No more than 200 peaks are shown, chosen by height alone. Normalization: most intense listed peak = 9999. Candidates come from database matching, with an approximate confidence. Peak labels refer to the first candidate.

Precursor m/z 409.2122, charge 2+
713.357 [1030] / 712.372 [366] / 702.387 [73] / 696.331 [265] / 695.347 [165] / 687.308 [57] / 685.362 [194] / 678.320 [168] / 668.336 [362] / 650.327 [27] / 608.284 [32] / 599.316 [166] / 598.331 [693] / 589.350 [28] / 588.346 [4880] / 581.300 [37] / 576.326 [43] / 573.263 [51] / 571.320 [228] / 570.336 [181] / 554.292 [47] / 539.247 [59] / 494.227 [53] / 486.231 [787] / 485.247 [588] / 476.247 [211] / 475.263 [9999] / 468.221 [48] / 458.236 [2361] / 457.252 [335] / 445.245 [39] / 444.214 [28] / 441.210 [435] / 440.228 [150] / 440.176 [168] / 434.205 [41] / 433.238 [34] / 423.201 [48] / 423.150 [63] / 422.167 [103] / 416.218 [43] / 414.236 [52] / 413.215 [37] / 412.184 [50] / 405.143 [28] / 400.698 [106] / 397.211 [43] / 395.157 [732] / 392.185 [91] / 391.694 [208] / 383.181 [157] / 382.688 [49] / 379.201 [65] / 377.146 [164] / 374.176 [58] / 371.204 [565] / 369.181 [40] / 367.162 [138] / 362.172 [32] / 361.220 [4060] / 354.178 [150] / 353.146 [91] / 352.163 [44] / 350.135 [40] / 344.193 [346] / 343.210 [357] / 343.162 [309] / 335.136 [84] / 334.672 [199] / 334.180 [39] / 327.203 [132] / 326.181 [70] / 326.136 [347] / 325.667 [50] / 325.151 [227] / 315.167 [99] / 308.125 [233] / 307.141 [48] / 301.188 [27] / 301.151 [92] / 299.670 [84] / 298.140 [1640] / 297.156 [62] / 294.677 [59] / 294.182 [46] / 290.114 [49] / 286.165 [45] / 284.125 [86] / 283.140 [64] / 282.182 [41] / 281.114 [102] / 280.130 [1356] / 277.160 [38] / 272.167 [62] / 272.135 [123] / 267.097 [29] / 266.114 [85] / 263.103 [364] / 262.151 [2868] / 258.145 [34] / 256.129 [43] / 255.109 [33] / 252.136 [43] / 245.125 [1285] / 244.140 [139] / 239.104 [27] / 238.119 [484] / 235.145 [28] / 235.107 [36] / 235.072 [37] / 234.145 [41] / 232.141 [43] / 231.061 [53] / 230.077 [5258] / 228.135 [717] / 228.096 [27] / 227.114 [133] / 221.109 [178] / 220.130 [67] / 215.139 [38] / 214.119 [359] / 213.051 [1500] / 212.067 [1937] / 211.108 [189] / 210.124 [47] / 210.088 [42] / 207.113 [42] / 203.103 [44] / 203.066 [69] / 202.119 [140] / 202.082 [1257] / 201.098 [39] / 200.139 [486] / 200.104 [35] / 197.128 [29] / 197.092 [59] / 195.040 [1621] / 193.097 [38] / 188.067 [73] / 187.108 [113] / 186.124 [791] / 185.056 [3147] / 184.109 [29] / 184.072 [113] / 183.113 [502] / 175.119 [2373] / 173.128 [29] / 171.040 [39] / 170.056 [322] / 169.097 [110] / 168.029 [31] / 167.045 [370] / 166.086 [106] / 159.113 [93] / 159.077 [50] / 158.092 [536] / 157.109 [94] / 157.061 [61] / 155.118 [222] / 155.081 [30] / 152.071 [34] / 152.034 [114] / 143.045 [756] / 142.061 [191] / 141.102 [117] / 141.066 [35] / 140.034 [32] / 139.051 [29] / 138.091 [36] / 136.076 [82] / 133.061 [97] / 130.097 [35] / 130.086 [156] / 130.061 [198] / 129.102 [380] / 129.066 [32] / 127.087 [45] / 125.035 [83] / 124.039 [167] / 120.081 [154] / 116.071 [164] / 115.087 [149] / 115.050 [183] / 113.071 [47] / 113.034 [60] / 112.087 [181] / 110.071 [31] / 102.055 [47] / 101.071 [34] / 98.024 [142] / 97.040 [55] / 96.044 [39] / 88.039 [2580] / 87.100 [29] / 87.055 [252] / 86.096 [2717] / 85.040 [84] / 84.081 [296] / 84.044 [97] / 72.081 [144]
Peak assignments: 475.263 y4 | 230.077 b2 | 588.346 y5 | 361.220 y3 | 262.151 y2 | 86.096 imm. L/I | 88.039 a1 | 175.119 y1 | 458.236 y4-NH3 | 212.067 b2-H2O | 213.051 b2-NH3 | 245.125 y2-NH3 | 202.082 a2 | 186.124 int(NV-CO) | 228.135 int(NI) | 158.092 y1-NH3 | 200.139 int(NI-CO) | 214.119 int(NV) | 343.210 y3-H2O | 326.136 b3-NH3 | 344.193 y3-NH3 | 457.252 y4-H2O | 343.162 b3 | 87.055 imm. N | 571.320 y5-NH3 | 325.151 b3-H2O | 685.362 y6-NH3 | 570.336 y5-H2O | 112.087 imm. R-NH3 | 440.176 b4-NH3 | 72.081 imm. V | 244.140 y2-H2O | 327.203 int(INV) | 187.108 int(VS) | 169.097 int(VS-H2O) | 400.698 precursor-NH3²⁺ | 315.167 a3 | 157.109 y1-H2O | 159.113 int(VS-CO) | 301.151 int(NVS) | 702.387 y6 | 283.140 int(NVS-H2O) | 294.677 y5²⁺ | 539.247 b5-NH3 | 414.236 int(INVS) | 286.165 y5-NH3²⁺ | 87.100 imm. L/I M+1 | 589.350 y5 M+1
Possible sequences:
1) DNINVSR	very high
Mods: none
Chemical formula: C32H56N12O13
Calculated monoisotopic mass: 816.4090 Da
Error: +1.1 ppm
Share of listed intensity explained: 65%
Backbone bonds with an ion: 6 of 6

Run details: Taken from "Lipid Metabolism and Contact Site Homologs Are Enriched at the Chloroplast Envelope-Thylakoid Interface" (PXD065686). The sample under study is from Lathyrus oleraceus. Sample conditions: material: chloroplast membrane fraction; extract: sucrose gradient membrane fraction, in-gel tryptic digest. Digestion of the proteins employed trypsin. Spectra were acquired on Orbitrap Eclipse.